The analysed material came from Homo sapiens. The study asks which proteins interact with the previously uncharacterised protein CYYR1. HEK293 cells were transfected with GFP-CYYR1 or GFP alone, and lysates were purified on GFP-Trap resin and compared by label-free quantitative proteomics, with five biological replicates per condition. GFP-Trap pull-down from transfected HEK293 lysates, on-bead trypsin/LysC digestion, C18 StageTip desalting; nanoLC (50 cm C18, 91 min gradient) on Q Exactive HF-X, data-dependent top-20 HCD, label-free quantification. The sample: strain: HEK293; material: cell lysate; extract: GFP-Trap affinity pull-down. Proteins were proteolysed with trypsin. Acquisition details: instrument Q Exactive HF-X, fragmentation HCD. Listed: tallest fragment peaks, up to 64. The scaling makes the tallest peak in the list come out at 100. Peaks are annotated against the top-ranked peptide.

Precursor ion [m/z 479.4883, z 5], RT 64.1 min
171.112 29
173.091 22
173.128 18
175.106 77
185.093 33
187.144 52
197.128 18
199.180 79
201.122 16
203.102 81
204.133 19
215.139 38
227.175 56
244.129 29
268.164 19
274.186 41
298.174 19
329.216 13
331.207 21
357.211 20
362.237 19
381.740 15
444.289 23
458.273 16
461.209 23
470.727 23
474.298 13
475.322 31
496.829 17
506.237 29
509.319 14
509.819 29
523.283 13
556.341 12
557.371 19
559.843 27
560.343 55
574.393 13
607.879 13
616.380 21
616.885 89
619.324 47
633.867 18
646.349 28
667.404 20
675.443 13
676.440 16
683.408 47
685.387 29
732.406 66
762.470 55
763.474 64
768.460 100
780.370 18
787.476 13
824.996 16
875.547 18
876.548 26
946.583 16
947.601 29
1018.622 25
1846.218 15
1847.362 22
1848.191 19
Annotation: y2+ at 204.13; y7+ at 646.35; b11++ at 633.87; b12++ at 683.41; b14++ at 768.46; b15++ at 825.00; y4-NH3+ at 357.21; b10-H2O++ at 560.34
Call: LHRLPIPRPGEVLGLVGTNGIGK
Confidence: fairly high, 90%
Lower-ranked matches: -
Elemental formula: C108H185N33O28
Monoisotopic mass: 2392.4067 Da
Precursor error: -0.7 ppm
Share of listed intensity explained: 16%
Bonds covered: 6 of 22
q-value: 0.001
Taxon: Homo sapiens
Precursor neutral mass: 2392.405 Da